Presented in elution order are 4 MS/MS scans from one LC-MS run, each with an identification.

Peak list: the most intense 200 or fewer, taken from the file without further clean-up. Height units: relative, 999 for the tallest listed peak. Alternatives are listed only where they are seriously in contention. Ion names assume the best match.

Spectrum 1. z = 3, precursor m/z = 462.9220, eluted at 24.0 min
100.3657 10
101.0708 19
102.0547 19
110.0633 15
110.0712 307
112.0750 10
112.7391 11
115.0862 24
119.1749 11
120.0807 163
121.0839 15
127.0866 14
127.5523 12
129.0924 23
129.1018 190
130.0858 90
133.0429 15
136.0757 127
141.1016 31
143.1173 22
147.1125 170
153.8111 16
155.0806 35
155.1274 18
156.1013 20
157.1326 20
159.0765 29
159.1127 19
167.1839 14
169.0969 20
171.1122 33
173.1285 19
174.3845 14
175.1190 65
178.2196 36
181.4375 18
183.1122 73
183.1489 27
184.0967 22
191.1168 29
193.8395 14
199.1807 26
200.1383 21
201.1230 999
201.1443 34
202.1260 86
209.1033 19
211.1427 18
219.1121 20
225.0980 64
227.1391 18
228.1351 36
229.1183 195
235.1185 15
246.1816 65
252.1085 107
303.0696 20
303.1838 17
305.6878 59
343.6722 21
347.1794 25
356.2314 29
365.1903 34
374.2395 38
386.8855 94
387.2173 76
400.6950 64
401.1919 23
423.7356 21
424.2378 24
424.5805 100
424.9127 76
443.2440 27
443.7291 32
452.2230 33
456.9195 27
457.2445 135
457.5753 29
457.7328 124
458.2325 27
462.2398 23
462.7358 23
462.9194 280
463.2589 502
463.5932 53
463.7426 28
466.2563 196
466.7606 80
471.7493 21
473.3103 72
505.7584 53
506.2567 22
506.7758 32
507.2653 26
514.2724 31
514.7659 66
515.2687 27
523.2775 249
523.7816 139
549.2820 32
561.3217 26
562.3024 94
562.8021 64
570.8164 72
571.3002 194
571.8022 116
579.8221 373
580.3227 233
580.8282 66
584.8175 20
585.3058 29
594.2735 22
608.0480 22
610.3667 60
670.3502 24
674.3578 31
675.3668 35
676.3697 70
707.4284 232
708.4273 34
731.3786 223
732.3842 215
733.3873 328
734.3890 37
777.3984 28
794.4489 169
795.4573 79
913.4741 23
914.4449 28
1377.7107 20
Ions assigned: 147.1125 y1, 246.1816 y2, 374.2395 y3, 473.3103 y4, 610.3667 y5, 305.6878 y5++, 707.4284 y6, 794.4489 y7, 466.2563 y8++, 523.2775 y9++, 579.8221 y10++, 386.8855 y10+++, 424.5805 y11+++, 229.1183 b2, 777.3984 b7, 914.4449 b8, 457.7328 b8++, 507.2653 b9++, 571.3002 b10++, 129.1018 y1-H2O, 130.0858 y1-NH3, 356.2314 y3-H2O, 514.2724 y9-H2O++, 514.7659 y9-NH3++, 570.8164 y10-H2O++, 201.1230 a2, 456.9195 precursor-H2O+++, 457.2445 precursor-NH3+++, 462.9194 precursor+++, 200.1383 int(LN-CO), 225.0980 int(HS), 228.1351 int(LN), 235.1185 int(PH), 252.1085 int(NH), 365.1903 int(LNH), 452.2230 int(LNHS), 462.2398 int(PHVQ), 561.3217 int(PHVQV), 101.0708 immonium Q, 110.0712 immonium H, 202.1260 a2 isotope, 387.2173 y10+++ isotope, 424.9127 y11+++ isotope, 457.5753 precursor-NH3+++ isotope, 458.2325 b8++ isotope, 466.7606 y8++ isotope, 515.2687 y9-NH3++ isotope, 523.7816 y9++ isotope, 571.8022 b10++ isotope, 580.3227 y10++ isotope, 580.8282 y10++ 2nd isotope, 708.4273 y6 isotope, 795.4573 y7 isotope
Potential peptides:
* DLLNHSPHVQVK (confident, 99%)
Backbone bonds with an ion: 11 of 11 | Specificity: one end was not made by the enzyme

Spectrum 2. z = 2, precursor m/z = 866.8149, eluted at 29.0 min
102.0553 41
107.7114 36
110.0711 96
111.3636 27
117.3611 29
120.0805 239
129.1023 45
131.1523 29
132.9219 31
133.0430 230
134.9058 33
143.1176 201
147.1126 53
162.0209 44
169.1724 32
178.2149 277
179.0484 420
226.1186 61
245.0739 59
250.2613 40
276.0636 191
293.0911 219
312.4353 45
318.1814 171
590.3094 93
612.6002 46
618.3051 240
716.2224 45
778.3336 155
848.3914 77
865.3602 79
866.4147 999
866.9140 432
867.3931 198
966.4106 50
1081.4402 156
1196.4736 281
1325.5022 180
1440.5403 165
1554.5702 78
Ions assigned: 179.0484 y1, 293.0911 y2, 318.1814 b3, 618.3051 b5, 778.3336 b6, 966.4106 b8, 1081.4402 b9, 1196.4736 b10, 1325.5022 b11, 1440.5403 b12, 1554.5702 b13, 276.0636 y2-NH3, 143.1176 a2, 590.3094 a5, 245.0739 int(DE), 102.0553 immonium E, 110.0711 immonium H, 120.0805 immonium F, 133.0430 immonium C(cam)
Potential peptides:
* GLFYHC(+57.02)STDDEDNC(+57.02) (confident, 99%)
Backbone bonds with an ion: 9 of 13 | Specificity: one end was not made by the enzyme

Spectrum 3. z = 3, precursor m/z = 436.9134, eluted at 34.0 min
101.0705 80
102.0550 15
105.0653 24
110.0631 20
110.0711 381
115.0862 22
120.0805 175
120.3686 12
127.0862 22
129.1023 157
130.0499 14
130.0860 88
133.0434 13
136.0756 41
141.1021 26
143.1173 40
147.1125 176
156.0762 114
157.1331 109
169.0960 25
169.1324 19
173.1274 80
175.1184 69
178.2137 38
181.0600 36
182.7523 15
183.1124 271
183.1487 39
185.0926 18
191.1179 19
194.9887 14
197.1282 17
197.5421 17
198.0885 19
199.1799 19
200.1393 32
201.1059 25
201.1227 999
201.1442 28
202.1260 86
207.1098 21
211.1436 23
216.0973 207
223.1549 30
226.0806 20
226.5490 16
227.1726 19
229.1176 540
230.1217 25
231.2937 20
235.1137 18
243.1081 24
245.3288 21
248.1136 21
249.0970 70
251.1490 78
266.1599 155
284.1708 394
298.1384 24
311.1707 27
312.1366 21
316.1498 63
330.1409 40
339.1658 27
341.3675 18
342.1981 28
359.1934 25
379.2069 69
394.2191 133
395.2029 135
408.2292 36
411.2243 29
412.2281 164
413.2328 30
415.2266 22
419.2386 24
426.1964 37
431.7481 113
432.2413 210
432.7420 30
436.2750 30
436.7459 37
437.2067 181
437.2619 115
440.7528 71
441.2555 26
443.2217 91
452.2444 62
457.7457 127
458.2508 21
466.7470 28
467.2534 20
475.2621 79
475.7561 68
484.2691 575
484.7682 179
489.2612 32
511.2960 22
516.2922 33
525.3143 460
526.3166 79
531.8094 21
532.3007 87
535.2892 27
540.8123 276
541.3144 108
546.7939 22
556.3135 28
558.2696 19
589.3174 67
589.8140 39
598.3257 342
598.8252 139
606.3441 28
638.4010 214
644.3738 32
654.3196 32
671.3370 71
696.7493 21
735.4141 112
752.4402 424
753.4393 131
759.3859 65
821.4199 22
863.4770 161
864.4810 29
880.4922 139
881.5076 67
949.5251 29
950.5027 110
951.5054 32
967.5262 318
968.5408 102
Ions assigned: 147.1125 y1, 284.1708 y2, 412.2281 y3, 525.3143 y4, 638.4010 y5, 752.4402 y6, 880.4922 y7, 440.7528 y7++, 967.5262 y8, 484.2691 y8++, 540.8123 y9++, 598.3257 y10++, 229.1176 b2, 342.1981 b3, 671.3370 b6, 129.1023 y1-H2O, 130.0860 y1-NH3, 266.1599 y2-H2O, 394.2191 y3-H2O, 395.2029 y3-NH3, 735.4141 y6-NH3, 863.4770 y7-NH3, 432.2413 y7-NH3++, 949.5251 y8-H2O, 950.5027 y8-NH3, 475.2621 y8-H2O++, 475.7561 y8-NH3++, 531.8094 y9-H2O++, 532.3007 y9-NH3++, 589.3174 y10-H2O++, 411.2243 b4-H2O, 654.3196 b6-NH3, 201.1227 a2, 198.0885 int(SQ-H2O), 199.1799 int(LL-CO), 216.0973 int(SQ), 227.1726 int(LL), 243.1081 int(QN), 298.1384 int(DLS-H2O), 316.1498 int(DLS), 330.1409 int(SQN), 379.2069 int(LQH), 443.2217 int(LSQN), 101.0705 immonium Q, 110.0711 immonium H, 202.1260 a2 isotope, 230.1217 b2 isotope, 413.2328 y3 isotope, 432.7420 y7-NH3++ isotope, 441.2555 y7++ isotope, 484.7682 y8++ isotope, 526.3166 y4 isotope, 541.3144 y9++ isotope, 589.8140 y10-H2O++ isotope, 598.8252 y10++ isotope, 753.4393 y6 isotope, 864.4810 y7-NH3 isotope, 881.5076 y7 isotope, 951.5054 y8-NH3 isotope, 968.5408 y8 isotope
Potential peptides:
* LDLSQNLLQHK (confident, 99%)
Backbone bonds with an ion: 10 of 10 | Specificity: one end was not made by the enzyme

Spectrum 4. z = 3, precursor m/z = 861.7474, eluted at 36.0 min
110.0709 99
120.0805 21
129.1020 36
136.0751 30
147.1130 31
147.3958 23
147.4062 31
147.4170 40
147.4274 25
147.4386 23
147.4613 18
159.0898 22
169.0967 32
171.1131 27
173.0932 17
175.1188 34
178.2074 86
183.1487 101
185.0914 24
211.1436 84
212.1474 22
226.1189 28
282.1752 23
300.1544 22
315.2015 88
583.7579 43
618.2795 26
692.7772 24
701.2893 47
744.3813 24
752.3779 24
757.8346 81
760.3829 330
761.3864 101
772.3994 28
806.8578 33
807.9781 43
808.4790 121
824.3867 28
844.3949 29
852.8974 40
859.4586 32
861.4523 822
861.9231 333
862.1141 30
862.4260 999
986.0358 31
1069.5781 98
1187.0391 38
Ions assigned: 147.1130 y1, 315.2015 y3, 760.3829 y8, 859.4586 y9, 1069.5781 y11, 1187.0391 y22++, 211.1436 b2, 282.1752 b3, 583.7579 b10++, 757.8346 b13++, 129.1020 y1-H2O, 183.1487 a2, 169.0967 int(PA), 185.0914 int(PS), 110.0709 immonium H, 136.0751 immonium Y, 159.0898 immonium W, 212.1474 b2 isotope, 761.3864 y8 isotope
Potential peptides:
* LPASGEC(+57.02)QWHYANPLVPSSSSPAK (fairly confident, 90%)
Backbone bonds with an ion: 8 of 23 | Specificity: one end was not made by the enzyme

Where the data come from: Sample conditions: run type: standard; material: synthetic tryptic peptide pool. Acquisition details: instrument Orbitrap Fusion ETD, fragmentation HCD. Sample: chemically synthesised peptides.